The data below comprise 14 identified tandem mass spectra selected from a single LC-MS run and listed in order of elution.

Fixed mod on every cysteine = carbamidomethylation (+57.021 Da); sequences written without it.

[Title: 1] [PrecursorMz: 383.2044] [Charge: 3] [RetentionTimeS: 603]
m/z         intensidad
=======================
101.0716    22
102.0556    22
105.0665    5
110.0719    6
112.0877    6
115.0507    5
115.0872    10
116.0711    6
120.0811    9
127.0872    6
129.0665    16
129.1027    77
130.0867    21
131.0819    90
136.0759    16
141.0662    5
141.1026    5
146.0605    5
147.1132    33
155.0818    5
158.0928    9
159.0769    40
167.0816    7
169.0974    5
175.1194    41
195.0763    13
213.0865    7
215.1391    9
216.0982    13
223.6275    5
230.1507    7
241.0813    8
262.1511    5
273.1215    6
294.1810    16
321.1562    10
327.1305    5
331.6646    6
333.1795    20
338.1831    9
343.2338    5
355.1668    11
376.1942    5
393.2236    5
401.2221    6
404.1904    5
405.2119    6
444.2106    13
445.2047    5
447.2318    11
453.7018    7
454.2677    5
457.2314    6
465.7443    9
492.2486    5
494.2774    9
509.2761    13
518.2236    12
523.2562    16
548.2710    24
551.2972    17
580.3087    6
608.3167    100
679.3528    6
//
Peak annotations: 147.11 -> y1; 333.18 -> y3; 548.27 -> y5; 230.15 -> b2; 343.23 -> b3; 129.10 -> y1-H2O; 130.09 -> y1-NH3; 444.21 -> y4-NH3; 454.27 -> b4-H2O; 492.25 -> b9-H2O++; 101.07 -> Imm-Q; 102.06 -> Imm-E
First choice: TKLEQSQGEK
Confidence in the match: 90%
Molecular formula: C47H82N14O19
Backbone bonds with an ion: 5 of 9
Neutral mass: 1146.591 Da
Order taken from the database: T1-K2, E4-Q5, S6-Q7, G8-E9
Looks chimeric with: SAGGGVYR [z=2] - 159.08 -> b2; 175.12 -> y1; 216.10 -> b3; 273.12 -> b4; 338.18 -> y2; 494.28 -> y4; 551.30 -> y5; 608.32 -> y6; 679.35 -> y7

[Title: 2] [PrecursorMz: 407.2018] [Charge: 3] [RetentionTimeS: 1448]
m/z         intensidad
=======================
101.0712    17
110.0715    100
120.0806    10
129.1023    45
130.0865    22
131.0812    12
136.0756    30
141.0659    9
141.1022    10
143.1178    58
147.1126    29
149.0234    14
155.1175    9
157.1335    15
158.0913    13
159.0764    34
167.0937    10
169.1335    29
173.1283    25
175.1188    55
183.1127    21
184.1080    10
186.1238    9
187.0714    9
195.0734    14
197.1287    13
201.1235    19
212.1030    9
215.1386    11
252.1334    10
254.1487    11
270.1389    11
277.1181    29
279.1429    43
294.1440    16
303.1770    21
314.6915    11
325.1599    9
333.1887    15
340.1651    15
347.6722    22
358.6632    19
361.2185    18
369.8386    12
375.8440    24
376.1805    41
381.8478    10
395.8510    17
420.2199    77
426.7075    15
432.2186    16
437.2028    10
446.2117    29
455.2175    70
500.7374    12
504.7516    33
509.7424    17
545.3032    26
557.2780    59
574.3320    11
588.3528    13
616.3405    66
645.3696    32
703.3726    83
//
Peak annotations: 175.12 -> y1; 333.19 -> y3; 420.22 -> y4; 557.28 -> y5; 279.14 -> y5++; 347.67 -> y6++; 376.18 -> y7++; 426.71 -> y8++; 455.22 -> y9++; 504.75 -> y10++; 212.10 -> b2; 158.09 -> y1-NH3; 270.14 -> y5-H2O++; 446.21 -> y9-H2O++; 195.07 -> b2-NH3; 294.14 -> b3-NH3; 184.11 -> a2; 254.15 -> internal PVG; 110.07 -> Imm-H
First choice: NPVGTGHHSTGR
Confidence in the match: 99%
Molecular formula: C49H78N20O17
Backbone bonds with an ion: 9 of 11
Neutral mass: 1218.584 Da
Order taken from the database: N1-P2, T10-G11

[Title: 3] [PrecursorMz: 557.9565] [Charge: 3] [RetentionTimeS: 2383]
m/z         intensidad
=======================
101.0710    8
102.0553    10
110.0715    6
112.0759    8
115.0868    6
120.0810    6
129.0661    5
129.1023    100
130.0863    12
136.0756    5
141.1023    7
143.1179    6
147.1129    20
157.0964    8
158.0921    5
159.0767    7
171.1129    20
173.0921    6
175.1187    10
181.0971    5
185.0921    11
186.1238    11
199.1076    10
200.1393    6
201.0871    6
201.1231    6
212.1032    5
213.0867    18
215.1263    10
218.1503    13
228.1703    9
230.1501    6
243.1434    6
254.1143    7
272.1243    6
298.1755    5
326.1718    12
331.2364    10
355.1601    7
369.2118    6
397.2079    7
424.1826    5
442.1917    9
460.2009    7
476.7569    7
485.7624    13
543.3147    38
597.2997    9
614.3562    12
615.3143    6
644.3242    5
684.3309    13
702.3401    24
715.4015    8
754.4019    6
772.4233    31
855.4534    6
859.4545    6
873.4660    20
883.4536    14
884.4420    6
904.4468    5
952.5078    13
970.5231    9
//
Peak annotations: 147.11 -> y1; 218.15 -> y2; 331.24 -> y3; 543.31 -> y5; 614.36 -> y6; 715.40 -> y7; 772.42 -> y8; 873.47 -> y9; 970.52 -> y10; 485.76 -> y10++; 243.14 -> b3; 615.31 -> b7; 702.34 -> b8; 129.10 -> y1-H2O; 130.09 -> y1-NH3; 200.14 -> y2-H2O; 201.12 -> y2-NH3; 754.40 -> y8-H2O; 855.45 -> y9-H2O; 952.51 -> y10-H2O; 476.76 -> y10-H2O++; 597.30 -> b7-H2O; 684.33 -> b8-H2O; 254.11 -> internal PSS-H2O; 272.12 -> internal PSS; 326.17 -> internal PDI; 397.21 -> internal APDI; 460.20 -> internal PSSTS
First choice: GGKPSSTSPTGTAPDIAK
Confidence in the match: 99%
Molecular formula: C70H118N20O27
Backbone bonds with an ion: 11 of 17
Neutral mass: 1670.848 Da
Order taken from the database: G1-K3, P4-T7, P14-D15

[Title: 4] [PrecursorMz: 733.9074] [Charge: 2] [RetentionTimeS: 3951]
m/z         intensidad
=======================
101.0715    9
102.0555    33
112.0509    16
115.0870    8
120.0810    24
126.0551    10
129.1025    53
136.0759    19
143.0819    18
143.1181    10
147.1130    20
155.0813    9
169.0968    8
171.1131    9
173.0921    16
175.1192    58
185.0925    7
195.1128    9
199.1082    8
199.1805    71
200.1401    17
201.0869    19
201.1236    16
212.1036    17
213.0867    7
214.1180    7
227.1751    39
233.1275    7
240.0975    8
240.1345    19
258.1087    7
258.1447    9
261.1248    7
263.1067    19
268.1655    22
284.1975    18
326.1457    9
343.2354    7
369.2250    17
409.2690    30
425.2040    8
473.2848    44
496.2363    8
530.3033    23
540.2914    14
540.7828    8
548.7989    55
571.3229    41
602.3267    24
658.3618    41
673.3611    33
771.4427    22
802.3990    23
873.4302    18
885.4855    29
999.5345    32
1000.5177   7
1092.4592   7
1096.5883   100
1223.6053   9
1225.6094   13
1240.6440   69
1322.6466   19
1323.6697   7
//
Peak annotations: 175.12 -> y1; 530.30 -> y4; 658.36 -> y5; 771.44 -> y6; 885.49 -> y7; 999.53 -> y8; 1096.59 -> y9; 548.80 -> y9++; 1240.64 -> y11; 227.18 -> b2; 284.20 -> b3; 540.29 -> y9-NH3++; 1223.61 -> y11-NH3; 199.18 -> a2; 143.12 -> internal LG-CO; 171.11 -> internal LG; 185.09 -> internal SP; 212.10 -> internal PN; 240.13 -> internal LGS-H2O; 258.14 -> internal LGS; 326.15 -> internal PNN; 101.07 -> Imm-Q
First choice: ILGSPNNLQQNLR
Confidence in the match: 99%
Molecular formula: C62H107N21O20
Backbone bonds with an ion: 9 of 12
Neutral mass: 1465.800 Da
Order taken from the database: Q10-L12

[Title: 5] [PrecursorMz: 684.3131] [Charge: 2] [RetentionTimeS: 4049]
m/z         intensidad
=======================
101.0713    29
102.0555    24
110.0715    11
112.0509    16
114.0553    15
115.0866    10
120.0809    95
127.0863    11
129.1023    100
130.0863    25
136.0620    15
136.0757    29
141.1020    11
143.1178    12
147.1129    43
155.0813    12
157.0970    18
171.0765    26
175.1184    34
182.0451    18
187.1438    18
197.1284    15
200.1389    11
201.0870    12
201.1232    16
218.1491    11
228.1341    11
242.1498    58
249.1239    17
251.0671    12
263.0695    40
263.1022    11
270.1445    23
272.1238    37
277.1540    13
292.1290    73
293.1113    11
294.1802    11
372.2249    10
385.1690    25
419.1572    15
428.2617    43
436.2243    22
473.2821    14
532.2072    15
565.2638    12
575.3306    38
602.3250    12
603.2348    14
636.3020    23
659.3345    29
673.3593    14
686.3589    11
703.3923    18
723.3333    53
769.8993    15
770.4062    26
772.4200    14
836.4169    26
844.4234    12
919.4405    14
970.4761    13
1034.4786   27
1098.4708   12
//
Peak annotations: 147.11 -> y1; 218.15 -> y2; 436.22 -> y4; 565.26 -> y5; 636.30 -> y6; 723.33 -> y7; 836.42 -> y8; 1098.47 -> y10; 114.06 -> b1; 171.08 -> b2; 270.14 -> b3; 385.17 -> b4; 532.21 -> b5; 129.10 -> y1-H2O; 130.09 -> y1-NH3; 200.14 -> y2-H2O; 201.12 -> y2-NH3; 372.22 -> y4-CH4SO; 659.33 -> y7-CH4SO; 772.42 -> y8-CH4SO; 1034.48 -> y10-CH4SO; 242.15 -> a3; 272.12 -> internal GVD; 419.16 -> internal GVDM[+15.9949]; 102.06 -> Imm-E
First choice: [+42.0106]-AGVDM[+15.9949]LSAEM[+15.9949]AAK
Confidence in the match: 99%
Molecular formula: C55H94N14O22S2
Backbone bonds with an ion: 11 of 12
Neutral mass: 1366.612 Da
Order taken from the database: M10-A11

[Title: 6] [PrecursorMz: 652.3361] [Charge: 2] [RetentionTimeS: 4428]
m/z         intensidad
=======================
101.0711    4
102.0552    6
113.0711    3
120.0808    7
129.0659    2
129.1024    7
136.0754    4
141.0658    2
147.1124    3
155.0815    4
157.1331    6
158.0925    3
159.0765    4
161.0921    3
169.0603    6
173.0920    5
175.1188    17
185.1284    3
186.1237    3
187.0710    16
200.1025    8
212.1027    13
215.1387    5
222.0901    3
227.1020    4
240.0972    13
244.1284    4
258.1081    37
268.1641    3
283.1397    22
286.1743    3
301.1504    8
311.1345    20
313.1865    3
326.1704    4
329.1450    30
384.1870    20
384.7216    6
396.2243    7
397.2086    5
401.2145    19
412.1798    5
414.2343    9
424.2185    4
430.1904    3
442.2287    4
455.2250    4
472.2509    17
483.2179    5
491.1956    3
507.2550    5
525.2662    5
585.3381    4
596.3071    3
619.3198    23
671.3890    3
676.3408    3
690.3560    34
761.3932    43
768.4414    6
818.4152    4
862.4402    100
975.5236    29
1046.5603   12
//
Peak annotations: 175.12 -> y1; 401.21 -> y3; 472.25 -> y4; 619.32 -> y5; 690.36 -> y6; 761.39 -> y7; 862.44 -> y8; 975.52 -> y9; 1046.56 -> y10; 187.07 -> b2; 258.11 -> b3; 329.15 -> b4; 442.23 -> b5; 158.09 -> y1-NH3; 384.19 -> y3-NH3; 455.23 -> y4-NH3; 169.06 -> b2-H2O; 240.10 -> b3-H2O; 311.13 -> b4-H2O; 424.22 -> b5-H2O; 525.27 -> b6-H2O; 596.31 -> b7-H2O; 102.06 -> a1; 159.08 -> a2; 301.15 -> a4; 414.23 -> a5; 101.07 -> internal GA-CO; 129.07 -> internal GA; 155.08 -> internal TA-H2O; 157.13 -> internal AI-CO; 173.09 -> internal TA; 185.13 -> internal AI; 200.10 -> internal GAA; 215.14 -> internal IT; 227.10 -> internal PE; 244.13 -> internal TAA; 268.16 -> internal AIT-H2O; 286.17 -> internal AIT; 313.19 -> internal GAAI; 120.08 -> Imm-F
First choice: EGAAITAAFAPER
Confidence in the match: 99%
Molecular formula: C57H90N16O19
Backbone bonds with an ion: 10 of 12
Neutral mass: 1302.658 Da
Order taken from the database: E1-G2, P11-E12

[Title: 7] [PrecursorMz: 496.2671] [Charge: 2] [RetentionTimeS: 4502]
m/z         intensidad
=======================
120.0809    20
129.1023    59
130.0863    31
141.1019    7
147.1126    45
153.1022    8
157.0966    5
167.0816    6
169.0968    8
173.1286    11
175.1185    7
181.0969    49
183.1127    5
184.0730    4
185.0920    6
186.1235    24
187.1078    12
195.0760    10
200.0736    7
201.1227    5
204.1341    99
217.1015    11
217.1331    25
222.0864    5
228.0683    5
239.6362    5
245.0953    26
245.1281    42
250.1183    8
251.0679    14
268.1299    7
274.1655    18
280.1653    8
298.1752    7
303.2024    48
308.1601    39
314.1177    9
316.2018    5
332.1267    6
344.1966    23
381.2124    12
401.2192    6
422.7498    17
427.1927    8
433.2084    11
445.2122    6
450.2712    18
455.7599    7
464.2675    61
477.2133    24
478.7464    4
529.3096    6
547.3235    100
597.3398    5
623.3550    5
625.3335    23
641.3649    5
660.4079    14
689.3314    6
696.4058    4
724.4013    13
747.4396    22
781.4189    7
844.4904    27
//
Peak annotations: 147.11 -> y1; 204.13 -> y2; 303.20 -> y3; 450.27 -> y4; 547.32 -> y5; 274.17 -> y5++; 660.41 -> y6; 747.44 -> y7; 844.49 -> y8; 422.75 -> y8++; 245.10 -> b2; 332.13 -> b3; 445.21 -> b4; 689.33 -> b6; 129.10 -> y1-H2O; 130.09 -> y1-NH3; 186.12 -> y2-H2O; 187.11 -> y2-NH3; 181.10 -> b2-CH4SO; 268.13 -> b3-CH4SO; 314.12 -> b3-H2O; 381.21 -> b4-CH4SO; 625.33 -> b6-CH4SO; 724.40 -> b7-CH4SO; 781.42 -> b8-CH4SO; 217.10 -> a2; 464.27 -> p-CH4SO++; 157.10 -> internal VG; 167.08 -> internal PS-H2O; 173.13 -> internal SL-CO; 183.11 -> internal SL-H2O; 185.09 -> internal PS; 201.12 -> internal SL; 217.13 -> internal PF-CO; 245.13 -> internal PF; 280.17 -> internal PSL-H2O; 298.18 -> internal PSL; 344.20 -> internal PFV; 401.22 -> internal PFVG; 641.36 -> internal PSLPFV; 120.08 -> Imm-F
First choice: M[+15.9949]PSLPFVGK
Confidence in the match: 99%
Molecular formula: C46H74N10O12S
Backbone bonds with an ion: 8 of 8
Neutral mass: 990.520 Da
Order taken from the database: none

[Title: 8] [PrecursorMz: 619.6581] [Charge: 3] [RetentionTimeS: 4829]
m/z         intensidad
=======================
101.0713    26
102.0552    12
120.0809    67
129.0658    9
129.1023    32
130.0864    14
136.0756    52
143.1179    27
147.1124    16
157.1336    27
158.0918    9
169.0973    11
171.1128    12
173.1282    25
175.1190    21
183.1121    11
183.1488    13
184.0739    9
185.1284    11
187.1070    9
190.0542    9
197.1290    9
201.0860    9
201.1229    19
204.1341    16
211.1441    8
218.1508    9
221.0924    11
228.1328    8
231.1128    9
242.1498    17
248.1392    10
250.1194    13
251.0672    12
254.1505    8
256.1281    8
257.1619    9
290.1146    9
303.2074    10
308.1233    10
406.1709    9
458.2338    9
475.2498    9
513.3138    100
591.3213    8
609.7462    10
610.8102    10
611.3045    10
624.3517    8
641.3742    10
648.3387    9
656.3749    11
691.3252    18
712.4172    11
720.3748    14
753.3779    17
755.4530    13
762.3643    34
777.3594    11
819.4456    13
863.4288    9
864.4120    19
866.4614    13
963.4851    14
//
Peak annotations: 147.11 -> y1; 218.15 -> y2; 475.25 -> y5; 691.33 -> y7; 762.36 -> y8; 185.13 -> b2; 129.10 -> y1-H2O; 130.09 -> y1-NH3; 201.12 -> y2-NH3; 157.13 -> a2; 102.06 -> Imm-E
First choice: ALPASPLGTSSIASEAGEAK
Confidence in the match: 90%
Molecular formula: C79H133N21O30
Backbone bonds with an ion: 6 of 19
Neutral mass: 1855.952 Da
Order taken from the database: A1-L2, P3-I12, S14-E15, A16-E18

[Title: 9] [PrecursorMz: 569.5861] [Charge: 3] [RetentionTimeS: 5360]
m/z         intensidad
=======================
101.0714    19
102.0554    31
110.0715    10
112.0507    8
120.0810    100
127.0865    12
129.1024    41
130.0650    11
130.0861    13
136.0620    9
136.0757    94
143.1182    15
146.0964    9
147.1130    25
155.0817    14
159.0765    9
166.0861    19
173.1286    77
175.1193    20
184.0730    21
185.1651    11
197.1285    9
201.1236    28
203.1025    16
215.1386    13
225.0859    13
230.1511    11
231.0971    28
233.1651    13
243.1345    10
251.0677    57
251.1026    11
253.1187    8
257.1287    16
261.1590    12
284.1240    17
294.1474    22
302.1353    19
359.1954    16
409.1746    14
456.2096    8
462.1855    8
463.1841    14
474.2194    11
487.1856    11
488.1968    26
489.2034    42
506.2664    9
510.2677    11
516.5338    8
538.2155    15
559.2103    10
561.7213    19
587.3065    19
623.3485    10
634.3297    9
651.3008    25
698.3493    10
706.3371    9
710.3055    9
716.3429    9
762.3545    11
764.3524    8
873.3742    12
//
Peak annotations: 147.11 -> y1; 294.15 -> y2; 409.17 -> y3; 538.22 -> y4; 651.30 -> y5; 201.12 -> b2; 764.35 -> b7; 129.10 -> y1-H2O; 130.09 -> y1-NH3; 230.15 -> y2-CH4SO; 474.22 -> y4-CH4SO; 587.31 -> y5-CH4SO; 716.34 -> y6-CH4SO; 173.13 -> a2; 284.12 -> internal TEA-H2O; 302.14 -> internal TEA; 463.18 -> internal EAFD; 102.06 -> Imm-E; 120.08 -> Imm-F; 136.08 -> Imm-Y
First choice: TVTEAFDYELEDM[+15.9949]K
Confidence in the match: 99%
Molecular formula: C74H111N15O29S
Backbone bonds with an ion: 7 of 13
Neutral mass: 1705.736 Da
Order taken from the database: T1-V2, T3-D7, Y8-E9

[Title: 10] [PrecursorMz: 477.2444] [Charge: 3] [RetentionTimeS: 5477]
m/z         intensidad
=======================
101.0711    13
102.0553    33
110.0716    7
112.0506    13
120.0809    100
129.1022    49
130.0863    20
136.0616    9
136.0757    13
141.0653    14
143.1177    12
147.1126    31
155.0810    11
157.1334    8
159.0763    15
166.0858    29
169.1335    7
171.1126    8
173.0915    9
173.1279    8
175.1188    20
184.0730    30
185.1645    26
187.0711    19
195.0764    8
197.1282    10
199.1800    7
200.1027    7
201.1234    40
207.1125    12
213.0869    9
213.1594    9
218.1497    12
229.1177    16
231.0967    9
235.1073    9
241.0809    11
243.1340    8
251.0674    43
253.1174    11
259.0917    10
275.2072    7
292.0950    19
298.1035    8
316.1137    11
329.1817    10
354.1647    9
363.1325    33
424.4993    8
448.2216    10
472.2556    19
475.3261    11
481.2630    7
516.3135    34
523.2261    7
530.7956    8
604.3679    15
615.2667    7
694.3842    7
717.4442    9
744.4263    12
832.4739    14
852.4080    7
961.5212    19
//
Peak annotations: 147.11 -> y1; 218.15 -> y2; 516.31 -> y5; 744.43 -> y7; 187.07 -> b2; 316.11 -> b3; 615.27 -> b6; 129.10 -> y1-H2O; 130.09 -> y1-NH3; 201.12 -> y2-NH3; 329.18 -> y3-NH3; 298.10 -> b3-H2O; 159.08 -> a2; 101.07 -> Imm-Q; 102.06 -> Imm-E
First choice: GEEADLADLGLQAK
Confidence in the match: 99%
Molecular formula: C60H100N16O24
Backbone bonds with an ion: 7 of 13
Neutral mass: 1428.711 Da
Order taken from the database: G1-E2, A4-L6, D8-L9, G10-Q12
Looks chimeric with: EELVEDIESLKK [z=3] - 259.09 -> b2; 275.21 -> y2; 475.33 -> y4; 604.37 -> y5; 832.47 -> y7; 961.52 -> y8

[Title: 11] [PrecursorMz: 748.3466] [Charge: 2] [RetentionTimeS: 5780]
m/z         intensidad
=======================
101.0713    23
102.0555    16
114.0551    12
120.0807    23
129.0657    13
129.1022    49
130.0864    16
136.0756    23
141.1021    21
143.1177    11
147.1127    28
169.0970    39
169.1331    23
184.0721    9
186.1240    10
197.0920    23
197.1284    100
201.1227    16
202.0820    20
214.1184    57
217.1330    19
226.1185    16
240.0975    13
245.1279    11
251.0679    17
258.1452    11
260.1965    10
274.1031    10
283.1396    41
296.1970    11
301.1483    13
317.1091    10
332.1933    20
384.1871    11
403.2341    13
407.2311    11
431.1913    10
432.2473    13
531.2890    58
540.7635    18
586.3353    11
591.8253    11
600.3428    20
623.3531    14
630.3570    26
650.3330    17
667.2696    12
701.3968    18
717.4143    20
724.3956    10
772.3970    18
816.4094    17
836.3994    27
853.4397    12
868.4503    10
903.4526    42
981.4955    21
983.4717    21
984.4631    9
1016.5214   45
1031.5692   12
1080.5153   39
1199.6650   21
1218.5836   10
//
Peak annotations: 147.11 -> y1; 260.20 -> y2; 407.23 -> y3; 650.33 -> y5; 836.40 -> y7; 983.47 -> y8; 1080.52 -> y9; 540.76 -> y9++; 214.12 -> b2; 301.15 -> b3; 129.10 -> y1-H2O; 130.09 -> y1-NH3; 586.34 -> y5-CH4SO; 772.40 -> y7-CH4SO; 1016.52 -> y9-CH4SO; 1218.58 -> y11-CH4SO; 197.09 -> b2-NH3; 283.14 -> b3-H2O; 186.12 -> a2; 317.11 -> internal NSD; 431.19 -> internal PFGE; 102.06 -> Imm-E; 120.08 -> Imm-F
First choice: VNSDPFGEGWM[+15.9949]IK
Confidence in the match: 99%
Molecular formula: C67H98N16O21S
Backbone bonds with an ion: 9 of 12
Neutral mass: 1494.679 Da
Order taken from the database: V1-N2, G7-E8, G9-W10

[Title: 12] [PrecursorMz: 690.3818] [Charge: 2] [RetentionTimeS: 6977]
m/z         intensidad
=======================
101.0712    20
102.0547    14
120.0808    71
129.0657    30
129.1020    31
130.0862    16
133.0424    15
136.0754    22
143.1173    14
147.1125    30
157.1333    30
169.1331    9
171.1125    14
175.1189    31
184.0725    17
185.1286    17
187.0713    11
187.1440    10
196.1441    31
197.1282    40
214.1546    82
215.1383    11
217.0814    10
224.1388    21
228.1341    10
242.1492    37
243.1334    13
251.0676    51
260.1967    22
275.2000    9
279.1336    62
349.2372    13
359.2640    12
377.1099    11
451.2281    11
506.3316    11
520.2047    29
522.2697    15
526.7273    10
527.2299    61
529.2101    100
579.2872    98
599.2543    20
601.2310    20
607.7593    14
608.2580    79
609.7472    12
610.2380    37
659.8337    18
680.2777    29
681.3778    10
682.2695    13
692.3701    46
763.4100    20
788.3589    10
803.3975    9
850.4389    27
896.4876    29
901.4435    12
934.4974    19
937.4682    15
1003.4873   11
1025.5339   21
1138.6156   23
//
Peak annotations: 147.11 -> y1; 260.20 -> y2; 359.26 -> y3; 506.33 -> y4; 896.49 -> y8; 1025.53 -> y9; 1138.62 -> y10; 242.15 -> b2; 129.10 -> y1-H2O; 130.09 -> y1-NH3; 224.14 -> b2-H2O; 1003.49 -> b9-H2O; 101.07 -> a1; 214.15 -> a2; 681.38 -> p-H2O++; 102.05 -> Imm-E; 120.08 -> Imm-F
First choice: QIIEGGEFFVLK
Confidence in the match: 99%
Molecular formula: C66H102N14O18
Backbone bonds with an ion: 7 of 11
Neutral mass: 1378.749 Da
Order taken from the database: Q1-I2, G5-F8

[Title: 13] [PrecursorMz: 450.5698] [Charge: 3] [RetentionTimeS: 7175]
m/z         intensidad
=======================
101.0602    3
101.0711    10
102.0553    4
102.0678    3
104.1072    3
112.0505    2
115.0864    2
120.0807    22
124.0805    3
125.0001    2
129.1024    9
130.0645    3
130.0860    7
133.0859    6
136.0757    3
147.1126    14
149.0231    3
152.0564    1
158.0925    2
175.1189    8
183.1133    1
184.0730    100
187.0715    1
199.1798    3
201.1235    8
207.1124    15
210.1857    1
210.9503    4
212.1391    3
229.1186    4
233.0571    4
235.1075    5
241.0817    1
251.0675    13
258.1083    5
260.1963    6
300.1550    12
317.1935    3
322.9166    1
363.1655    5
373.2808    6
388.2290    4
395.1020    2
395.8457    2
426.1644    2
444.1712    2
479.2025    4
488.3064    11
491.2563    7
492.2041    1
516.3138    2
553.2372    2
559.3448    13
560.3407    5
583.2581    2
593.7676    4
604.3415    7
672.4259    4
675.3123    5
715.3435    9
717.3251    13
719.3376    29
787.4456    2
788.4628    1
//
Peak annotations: 147.11 -> y1; 260.20 -> y2; 373.28 -> y3; 488.31 -> y4; 559.34 -> y5; 672.43 -> y6; 787.45 -> y7; 235.11 -> b2; 363.17 -> b3; 492.20 -> b4; 129.10 -> y1-H2O; 130.09 -> y1-NH3; 207.11 -> a2; 300.16 -> internal ADL; 444.17 -> internal QEAD; 101.07 -> Imm-Q; 102.06 -> Imm-E; 120.08 -> Imm-F
First choice: SFQEADLADLLK
Confidence in the match: 99%
Molecular formula: C60H96N14O21
Backbone bonds with an ion: 10 of 11
Neutral mass: 1348.688 Da
Order taken from the database: S1-F2

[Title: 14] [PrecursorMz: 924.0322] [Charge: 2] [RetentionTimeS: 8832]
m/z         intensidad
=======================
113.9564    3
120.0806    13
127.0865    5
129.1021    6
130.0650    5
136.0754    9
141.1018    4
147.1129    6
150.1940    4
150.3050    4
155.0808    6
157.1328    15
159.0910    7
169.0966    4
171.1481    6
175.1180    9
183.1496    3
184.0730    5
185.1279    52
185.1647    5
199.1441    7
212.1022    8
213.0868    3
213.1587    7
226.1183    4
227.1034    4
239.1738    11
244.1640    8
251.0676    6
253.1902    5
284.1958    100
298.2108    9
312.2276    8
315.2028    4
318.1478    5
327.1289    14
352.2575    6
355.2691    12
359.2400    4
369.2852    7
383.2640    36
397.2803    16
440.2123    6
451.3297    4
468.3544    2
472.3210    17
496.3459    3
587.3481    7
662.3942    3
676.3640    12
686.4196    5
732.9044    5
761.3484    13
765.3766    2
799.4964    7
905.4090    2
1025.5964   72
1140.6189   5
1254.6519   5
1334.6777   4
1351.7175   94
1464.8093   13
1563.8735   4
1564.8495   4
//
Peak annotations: 175.12 -> y1; 359.24 -> y3; 472.32 -> y4; 587.35 -> y5; 686.42 -> y6; 799.50 -> y7; 1025.60 -> y9; 1140.62 -> y10; 1254.65 -> y11; 1351.72 -> y12; 676.36 -> y12++; 1464.81 -> y13; 732.90 -> y13++; 1563.87 -> y14; 185.13 -> b2; 284.20 -> b3; 383.26 -> b4; 496.35 -> b5; 1334.68 -> y12-NH3; 157.13 -> a2; 355.27 -> a4; 468.35 -> a5; 171.15 -> internal VV-CO; 185.16 -> internal LV-CO; 199.14 -> internal VV; 212.10 -> internal PN; 213.09 -> internal DP; 213.16 -> internal LV; 227.10 -> internal PE; 298.21 -> internal ILA; 312.23 -> internal LVV; 327.13 -> internal PND; 440.21 -> internal LPND
First choice: ALVVLPNDPELVDILAR
Confidence in the match: 99%
Molecular formula: C84H143N21O25
Backbone bonds with an ion: 13 of 16
Neutral mass: 1846.050 Da
Order taken from the database: A1-L2, P9-E10, L15-A16

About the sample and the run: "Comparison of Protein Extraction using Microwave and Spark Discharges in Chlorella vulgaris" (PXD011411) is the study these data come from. Species sampled: Chlorella vulgaris. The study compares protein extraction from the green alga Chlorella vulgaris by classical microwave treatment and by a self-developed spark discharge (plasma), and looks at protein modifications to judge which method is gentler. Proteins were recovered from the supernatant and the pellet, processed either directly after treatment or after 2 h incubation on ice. Protease for the digest: trypsin. Instrument used: Q Exactive. Fragmentation used: HCD.